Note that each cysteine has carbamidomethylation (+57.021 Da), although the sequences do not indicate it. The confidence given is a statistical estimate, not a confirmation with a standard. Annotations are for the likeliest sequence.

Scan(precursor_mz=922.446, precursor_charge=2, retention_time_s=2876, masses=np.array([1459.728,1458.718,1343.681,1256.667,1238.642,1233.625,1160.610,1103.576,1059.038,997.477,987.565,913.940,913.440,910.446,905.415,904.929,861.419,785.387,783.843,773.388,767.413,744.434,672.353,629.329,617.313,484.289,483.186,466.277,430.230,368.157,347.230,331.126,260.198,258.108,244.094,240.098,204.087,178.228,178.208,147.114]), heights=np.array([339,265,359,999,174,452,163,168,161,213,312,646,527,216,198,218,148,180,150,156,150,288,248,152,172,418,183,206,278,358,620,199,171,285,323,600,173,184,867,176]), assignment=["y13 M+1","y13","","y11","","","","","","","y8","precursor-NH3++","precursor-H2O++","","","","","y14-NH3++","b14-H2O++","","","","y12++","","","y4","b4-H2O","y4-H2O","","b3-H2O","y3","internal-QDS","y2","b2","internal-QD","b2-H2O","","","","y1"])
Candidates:
#1 EQQDSPGDKDFLHSLK [confident, 99%]
Molecular formula: C79H122N22O29
Calculated monoisotopic mass: 1842.8748 Da
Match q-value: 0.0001
Precursor neutral mass: 1842.877 Da

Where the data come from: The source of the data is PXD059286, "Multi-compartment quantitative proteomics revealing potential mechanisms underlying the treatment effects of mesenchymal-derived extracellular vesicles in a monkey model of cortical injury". Organism of origin: Macaca mulatta. Experimental condition: material: depleted plasma; health: cortical injury of primary motor cortex; time: 14 days after injury (before second infusion). Digestion enzyme: trypsin. Spectra were recorded on Orbitrap Fusion Lumos using HCD fragmentation.